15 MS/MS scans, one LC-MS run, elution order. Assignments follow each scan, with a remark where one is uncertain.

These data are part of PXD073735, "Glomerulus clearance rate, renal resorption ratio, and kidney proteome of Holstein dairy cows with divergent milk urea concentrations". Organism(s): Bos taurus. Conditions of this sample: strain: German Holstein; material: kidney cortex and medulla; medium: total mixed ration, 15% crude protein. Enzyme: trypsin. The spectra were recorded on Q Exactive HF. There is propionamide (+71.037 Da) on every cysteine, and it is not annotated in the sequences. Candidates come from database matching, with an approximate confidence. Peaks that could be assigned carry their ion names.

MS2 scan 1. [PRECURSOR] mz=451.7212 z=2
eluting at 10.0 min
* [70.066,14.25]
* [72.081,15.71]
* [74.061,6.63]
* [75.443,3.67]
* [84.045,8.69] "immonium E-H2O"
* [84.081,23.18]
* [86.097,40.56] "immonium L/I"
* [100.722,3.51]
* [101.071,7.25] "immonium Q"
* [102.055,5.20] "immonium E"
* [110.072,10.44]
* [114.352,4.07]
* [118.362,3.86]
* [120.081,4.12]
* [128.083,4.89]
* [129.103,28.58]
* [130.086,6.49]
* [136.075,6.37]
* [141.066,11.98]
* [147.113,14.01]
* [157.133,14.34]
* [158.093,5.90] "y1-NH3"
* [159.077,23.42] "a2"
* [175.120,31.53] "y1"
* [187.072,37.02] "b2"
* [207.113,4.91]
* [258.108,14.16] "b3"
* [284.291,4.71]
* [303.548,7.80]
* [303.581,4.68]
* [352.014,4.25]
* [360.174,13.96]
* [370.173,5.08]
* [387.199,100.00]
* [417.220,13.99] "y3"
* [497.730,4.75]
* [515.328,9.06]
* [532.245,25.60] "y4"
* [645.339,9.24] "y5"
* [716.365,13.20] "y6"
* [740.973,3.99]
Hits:
  GEAIDNQR 0.99

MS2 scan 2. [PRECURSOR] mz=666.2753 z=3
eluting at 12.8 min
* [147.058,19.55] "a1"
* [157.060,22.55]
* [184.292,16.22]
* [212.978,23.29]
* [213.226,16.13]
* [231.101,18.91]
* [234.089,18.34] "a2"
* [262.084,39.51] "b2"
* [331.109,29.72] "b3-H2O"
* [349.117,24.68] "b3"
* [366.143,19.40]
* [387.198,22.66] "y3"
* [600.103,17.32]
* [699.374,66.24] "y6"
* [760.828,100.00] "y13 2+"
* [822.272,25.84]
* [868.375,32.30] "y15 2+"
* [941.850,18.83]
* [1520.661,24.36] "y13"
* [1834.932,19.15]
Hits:
  CSSQPSSCCSDPSKPDR 0.90

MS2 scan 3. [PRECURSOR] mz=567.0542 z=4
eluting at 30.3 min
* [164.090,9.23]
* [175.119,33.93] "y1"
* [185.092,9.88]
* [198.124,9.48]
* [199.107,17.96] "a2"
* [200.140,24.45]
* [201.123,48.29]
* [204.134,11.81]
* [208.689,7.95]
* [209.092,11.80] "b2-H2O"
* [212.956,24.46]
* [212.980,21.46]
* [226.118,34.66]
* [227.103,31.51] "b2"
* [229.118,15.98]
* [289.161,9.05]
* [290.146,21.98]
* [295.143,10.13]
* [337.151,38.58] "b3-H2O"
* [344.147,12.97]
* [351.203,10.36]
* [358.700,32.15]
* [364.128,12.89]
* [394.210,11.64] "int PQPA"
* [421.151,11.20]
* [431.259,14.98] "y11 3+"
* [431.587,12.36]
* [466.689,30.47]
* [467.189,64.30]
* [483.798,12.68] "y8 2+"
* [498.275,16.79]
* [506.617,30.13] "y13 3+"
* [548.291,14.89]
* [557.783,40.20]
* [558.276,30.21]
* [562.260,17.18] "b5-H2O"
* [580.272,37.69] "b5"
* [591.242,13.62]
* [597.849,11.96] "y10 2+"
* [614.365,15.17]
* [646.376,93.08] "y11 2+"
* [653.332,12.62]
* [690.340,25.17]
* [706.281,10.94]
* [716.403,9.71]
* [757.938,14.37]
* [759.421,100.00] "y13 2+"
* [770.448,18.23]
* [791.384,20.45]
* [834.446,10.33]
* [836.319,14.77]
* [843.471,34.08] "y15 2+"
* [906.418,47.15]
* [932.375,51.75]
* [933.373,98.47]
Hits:
  EPQPQPAPEPVEKPLREPAR 0.90
Probable co-eluting peptide: DLDTGEEVTR/2 at m/z 567.77, with b2 229.12, b3 344.15, y6 690.34, y7 791.38, y8 906.42

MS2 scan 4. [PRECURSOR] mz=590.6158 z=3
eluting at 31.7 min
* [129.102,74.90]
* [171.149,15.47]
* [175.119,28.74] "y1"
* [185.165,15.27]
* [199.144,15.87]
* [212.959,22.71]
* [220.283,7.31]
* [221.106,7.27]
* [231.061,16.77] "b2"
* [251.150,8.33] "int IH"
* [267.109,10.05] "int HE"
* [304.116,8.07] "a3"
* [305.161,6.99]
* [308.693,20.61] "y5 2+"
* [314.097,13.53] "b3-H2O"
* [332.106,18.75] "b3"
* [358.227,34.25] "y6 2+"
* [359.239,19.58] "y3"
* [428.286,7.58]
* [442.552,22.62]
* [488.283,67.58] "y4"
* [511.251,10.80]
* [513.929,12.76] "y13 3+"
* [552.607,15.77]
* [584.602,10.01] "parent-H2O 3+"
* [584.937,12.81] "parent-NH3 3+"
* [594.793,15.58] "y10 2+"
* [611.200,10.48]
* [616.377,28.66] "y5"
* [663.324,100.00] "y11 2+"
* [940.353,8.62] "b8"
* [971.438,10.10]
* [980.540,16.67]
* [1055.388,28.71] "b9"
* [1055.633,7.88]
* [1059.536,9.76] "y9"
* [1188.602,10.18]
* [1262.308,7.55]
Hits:
  DDTIHENDDVKEAIR 0.99

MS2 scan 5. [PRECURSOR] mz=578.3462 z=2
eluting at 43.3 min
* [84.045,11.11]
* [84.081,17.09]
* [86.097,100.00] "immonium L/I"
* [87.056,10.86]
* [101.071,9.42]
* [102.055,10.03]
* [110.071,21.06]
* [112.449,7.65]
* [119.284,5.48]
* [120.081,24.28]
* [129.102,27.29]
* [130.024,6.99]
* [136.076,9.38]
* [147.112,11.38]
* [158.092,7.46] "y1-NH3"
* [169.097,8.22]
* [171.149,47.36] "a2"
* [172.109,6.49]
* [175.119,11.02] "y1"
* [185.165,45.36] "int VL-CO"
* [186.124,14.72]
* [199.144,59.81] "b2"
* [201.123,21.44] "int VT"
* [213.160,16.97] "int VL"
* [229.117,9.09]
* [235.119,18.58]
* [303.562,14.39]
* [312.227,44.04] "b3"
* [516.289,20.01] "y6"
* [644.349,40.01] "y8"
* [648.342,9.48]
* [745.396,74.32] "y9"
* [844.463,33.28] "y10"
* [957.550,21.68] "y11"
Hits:
  VVLVTGAGGGLGR 0.99

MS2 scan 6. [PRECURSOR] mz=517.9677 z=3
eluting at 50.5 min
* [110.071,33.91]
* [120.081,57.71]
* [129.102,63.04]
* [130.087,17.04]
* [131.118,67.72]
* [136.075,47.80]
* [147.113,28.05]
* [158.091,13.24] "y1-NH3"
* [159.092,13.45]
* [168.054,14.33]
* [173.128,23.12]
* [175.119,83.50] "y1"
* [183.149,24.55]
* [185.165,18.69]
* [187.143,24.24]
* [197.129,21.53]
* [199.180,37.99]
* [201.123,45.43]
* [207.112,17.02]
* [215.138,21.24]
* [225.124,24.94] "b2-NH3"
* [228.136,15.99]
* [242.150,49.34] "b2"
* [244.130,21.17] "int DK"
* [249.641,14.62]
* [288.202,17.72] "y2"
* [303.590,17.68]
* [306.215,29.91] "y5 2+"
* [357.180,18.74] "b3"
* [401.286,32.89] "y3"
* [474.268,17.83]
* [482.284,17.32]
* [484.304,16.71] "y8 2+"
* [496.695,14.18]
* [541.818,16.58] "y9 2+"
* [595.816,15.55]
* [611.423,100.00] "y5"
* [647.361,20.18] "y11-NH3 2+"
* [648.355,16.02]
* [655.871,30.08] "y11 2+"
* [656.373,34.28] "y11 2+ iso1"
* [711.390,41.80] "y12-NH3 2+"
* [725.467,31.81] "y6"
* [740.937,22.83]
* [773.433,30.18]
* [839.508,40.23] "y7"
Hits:
  LQDLDKNNPILLR 0.99

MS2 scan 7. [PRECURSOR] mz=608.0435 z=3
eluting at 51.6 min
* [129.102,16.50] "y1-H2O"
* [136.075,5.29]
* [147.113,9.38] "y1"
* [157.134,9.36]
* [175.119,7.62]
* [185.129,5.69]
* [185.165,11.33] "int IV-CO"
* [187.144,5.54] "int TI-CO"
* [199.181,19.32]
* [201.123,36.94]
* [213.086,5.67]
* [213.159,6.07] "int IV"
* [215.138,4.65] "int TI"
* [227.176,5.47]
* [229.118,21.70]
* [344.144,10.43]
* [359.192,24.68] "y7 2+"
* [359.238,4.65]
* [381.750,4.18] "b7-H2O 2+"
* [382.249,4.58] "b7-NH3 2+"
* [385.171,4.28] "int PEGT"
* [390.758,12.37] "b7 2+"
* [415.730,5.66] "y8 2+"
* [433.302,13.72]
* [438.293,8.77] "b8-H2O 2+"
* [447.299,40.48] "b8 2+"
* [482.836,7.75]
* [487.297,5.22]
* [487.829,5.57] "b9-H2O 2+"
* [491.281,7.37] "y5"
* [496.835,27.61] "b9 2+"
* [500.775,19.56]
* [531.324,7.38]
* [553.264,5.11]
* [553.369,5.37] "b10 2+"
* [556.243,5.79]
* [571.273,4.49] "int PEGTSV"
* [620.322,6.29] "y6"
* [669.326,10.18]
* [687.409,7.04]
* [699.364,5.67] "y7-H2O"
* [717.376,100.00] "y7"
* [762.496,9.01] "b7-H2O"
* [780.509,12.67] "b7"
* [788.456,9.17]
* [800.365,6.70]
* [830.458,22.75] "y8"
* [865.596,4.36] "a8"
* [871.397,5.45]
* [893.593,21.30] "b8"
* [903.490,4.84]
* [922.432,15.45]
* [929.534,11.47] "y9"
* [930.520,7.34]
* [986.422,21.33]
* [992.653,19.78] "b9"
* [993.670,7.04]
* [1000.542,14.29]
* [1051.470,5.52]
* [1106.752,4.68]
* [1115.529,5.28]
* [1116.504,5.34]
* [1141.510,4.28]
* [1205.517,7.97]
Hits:
  KLRIPATIVLPEGTSVK 0.90

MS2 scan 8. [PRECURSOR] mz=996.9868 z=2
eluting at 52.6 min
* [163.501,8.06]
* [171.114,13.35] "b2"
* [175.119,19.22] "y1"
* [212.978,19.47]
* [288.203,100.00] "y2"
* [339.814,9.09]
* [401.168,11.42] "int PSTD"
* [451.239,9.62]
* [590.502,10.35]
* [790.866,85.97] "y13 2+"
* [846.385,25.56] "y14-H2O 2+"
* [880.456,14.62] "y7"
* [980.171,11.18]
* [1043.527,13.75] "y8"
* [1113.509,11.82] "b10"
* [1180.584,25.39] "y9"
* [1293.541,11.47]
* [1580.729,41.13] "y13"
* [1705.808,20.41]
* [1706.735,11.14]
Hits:
  LGIEPSTDHYYQVSDIR 0.90

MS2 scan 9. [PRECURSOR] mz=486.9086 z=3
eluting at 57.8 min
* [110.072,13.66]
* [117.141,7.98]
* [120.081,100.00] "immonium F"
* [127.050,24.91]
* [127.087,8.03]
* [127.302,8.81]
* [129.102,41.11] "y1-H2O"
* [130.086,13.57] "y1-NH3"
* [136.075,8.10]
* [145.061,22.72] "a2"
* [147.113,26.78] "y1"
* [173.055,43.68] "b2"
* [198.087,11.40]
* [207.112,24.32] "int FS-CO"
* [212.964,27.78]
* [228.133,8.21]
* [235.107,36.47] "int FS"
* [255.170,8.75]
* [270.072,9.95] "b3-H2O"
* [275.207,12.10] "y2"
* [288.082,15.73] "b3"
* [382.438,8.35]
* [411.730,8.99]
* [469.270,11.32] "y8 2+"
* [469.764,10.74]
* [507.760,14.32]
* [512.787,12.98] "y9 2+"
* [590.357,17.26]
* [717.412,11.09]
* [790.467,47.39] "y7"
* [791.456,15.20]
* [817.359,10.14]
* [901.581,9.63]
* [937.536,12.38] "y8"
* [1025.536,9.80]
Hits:
  DGDFSFSLESVKK 0.99

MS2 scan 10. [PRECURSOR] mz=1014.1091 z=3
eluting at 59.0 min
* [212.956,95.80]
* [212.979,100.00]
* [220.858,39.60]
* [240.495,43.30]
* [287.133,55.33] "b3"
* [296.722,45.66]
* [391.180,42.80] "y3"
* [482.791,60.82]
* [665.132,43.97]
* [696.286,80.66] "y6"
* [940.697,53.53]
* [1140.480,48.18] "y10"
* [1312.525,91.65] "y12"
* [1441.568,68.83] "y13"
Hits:
  SQALGNQNSENETLLEGDDDTLSSMDEK 0.60

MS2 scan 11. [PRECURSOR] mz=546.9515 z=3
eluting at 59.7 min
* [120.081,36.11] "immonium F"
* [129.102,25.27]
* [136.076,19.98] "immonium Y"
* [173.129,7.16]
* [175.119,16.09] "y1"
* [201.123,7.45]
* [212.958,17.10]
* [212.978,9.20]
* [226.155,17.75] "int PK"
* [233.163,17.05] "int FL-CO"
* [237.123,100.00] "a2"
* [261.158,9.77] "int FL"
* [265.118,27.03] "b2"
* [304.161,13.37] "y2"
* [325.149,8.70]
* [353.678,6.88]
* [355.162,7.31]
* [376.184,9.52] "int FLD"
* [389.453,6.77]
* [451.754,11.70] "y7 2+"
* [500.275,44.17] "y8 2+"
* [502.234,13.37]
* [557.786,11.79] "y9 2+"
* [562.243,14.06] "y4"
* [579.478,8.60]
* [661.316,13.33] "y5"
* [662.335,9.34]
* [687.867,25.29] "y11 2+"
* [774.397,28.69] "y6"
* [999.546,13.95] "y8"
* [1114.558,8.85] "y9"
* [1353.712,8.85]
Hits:
  TYFLDPKLVEEER 0.99

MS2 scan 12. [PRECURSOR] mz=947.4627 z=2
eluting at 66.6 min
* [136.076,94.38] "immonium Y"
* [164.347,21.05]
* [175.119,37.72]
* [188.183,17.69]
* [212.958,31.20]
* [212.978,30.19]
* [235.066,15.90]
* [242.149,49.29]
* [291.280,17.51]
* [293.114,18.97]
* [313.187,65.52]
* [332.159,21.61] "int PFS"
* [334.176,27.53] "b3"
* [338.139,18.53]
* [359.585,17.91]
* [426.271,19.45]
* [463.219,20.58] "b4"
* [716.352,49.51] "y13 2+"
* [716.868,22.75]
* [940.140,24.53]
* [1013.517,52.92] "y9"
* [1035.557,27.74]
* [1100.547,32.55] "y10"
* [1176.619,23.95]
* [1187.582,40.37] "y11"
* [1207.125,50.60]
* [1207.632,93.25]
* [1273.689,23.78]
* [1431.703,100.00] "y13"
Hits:
  LGYEPFSSPDQDLNLKA 0.90
Probable co-eluting peptide: AAVAIPNRPPDAVLTDTTSLNQAALYR/3 at m/z 946.84, with y1 175.12, b3 242.15, b4 313.19, b5 426.27, y9 1035.56

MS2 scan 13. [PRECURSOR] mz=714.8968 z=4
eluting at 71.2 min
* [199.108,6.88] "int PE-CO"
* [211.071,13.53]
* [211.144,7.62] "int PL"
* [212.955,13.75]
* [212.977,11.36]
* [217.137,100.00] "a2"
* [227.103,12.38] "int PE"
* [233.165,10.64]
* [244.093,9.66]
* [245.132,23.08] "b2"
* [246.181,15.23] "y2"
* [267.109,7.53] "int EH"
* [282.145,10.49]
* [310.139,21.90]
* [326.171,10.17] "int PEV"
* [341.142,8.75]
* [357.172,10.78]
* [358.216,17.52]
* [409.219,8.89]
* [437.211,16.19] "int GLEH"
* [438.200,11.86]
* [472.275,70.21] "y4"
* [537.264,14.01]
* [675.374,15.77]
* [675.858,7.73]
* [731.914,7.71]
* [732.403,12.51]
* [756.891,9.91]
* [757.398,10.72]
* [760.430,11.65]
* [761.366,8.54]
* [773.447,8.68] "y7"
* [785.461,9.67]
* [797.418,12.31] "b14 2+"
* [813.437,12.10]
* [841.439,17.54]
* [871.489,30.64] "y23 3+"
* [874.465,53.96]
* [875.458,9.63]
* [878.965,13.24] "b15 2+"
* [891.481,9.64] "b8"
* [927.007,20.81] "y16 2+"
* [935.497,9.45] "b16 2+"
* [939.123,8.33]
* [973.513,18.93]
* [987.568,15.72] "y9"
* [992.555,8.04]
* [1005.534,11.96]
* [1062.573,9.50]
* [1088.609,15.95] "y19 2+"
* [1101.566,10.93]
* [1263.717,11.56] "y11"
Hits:
  MIGLEHPLIPVQHQYIITSTIPEVK 0.90

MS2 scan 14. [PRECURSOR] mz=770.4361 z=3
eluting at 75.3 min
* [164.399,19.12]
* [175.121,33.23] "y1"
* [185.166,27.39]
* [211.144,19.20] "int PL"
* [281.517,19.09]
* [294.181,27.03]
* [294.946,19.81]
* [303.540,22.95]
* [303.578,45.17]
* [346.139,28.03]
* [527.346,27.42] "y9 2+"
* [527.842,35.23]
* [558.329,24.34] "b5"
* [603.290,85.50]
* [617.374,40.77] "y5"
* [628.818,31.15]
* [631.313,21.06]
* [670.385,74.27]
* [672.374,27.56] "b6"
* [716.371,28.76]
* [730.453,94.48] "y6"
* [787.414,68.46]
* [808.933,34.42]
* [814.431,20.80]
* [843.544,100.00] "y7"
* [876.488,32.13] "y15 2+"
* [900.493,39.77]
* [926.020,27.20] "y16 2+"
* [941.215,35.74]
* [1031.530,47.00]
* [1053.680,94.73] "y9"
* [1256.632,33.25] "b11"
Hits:
  FPTLVNINENNPLLINSIKR 0.90

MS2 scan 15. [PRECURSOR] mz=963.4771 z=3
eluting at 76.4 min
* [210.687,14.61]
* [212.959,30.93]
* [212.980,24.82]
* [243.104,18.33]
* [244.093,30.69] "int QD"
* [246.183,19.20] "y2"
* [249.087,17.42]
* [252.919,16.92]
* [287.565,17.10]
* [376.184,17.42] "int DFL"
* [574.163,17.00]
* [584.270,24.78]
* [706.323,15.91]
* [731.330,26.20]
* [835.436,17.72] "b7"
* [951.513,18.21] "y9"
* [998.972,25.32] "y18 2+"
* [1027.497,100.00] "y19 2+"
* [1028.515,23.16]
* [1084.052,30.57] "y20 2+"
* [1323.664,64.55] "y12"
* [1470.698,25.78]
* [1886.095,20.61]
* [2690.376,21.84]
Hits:
  FAQDFLIGPDGEKFPTCGAYTALEVK 0.60